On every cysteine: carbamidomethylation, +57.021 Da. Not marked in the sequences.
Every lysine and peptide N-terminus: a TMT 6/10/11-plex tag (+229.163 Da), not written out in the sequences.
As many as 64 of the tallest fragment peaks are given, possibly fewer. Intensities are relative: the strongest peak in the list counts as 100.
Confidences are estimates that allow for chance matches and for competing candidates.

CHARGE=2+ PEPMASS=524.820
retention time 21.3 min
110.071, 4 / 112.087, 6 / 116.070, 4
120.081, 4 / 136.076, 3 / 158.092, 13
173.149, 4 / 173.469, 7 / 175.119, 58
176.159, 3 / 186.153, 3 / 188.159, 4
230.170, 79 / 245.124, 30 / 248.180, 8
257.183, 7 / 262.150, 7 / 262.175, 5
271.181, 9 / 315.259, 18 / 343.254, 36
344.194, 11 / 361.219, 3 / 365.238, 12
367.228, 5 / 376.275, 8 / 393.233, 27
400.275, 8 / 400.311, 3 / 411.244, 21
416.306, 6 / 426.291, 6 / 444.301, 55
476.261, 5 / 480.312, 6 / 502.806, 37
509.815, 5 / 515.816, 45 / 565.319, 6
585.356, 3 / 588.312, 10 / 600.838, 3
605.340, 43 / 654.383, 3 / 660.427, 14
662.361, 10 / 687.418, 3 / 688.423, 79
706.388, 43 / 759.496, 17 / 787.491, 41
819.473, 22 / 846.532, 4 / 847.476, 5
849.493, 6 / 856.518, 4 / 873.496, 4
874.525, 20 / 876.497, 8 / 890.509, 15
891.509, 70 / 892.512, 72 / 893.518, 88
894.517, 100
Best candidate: LTPFVSR (0.98)
PTMs: only the fixed ones
Calculated monoisotopic mass: 1047.6280 Da
Bond coverage: 5 of 6
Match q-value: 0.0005
Species: Chaetomium thermophilum
Measured neutral mass: 1047.625 Da
Residues whose order the peaks leave open: P3-F4
Fragment assignments: y1 175.119 | y2 262.150 | y3 361.219 | y5 605.340 | y6 706.388 | b1 343.254 | b2 444.301 | b4 688.423 | b5 787.491 | b6 874.525 | y1-17 158.092 | y2-17 245.124 | y3-17 344.194 | y5-17 588.312 | b2-18 426.291 | b6-18 856.518 | a1 315.259 | a2 416.306 | a4 660.427 | a5 759.496 | a6 846.532 | p-18(2+) 515.816 | imm. R-17 112.087 | imm. F 120.081 | cleaved tag 230.170

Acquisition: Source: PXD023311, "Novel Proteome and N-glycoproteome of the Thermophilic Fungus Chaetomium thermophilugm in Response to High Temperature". The material is from Thermochaetoides thermophila. Sample details: strain: CGMCC 3.17990; material: mycelium; medium: CCM medium; time: 3 days growth; temperature: 30, 50 and 55 °C mixed in one TMT set; fraction: 18. The digestion used trypsin. Acquisition: HCD on Q Exactive Plus.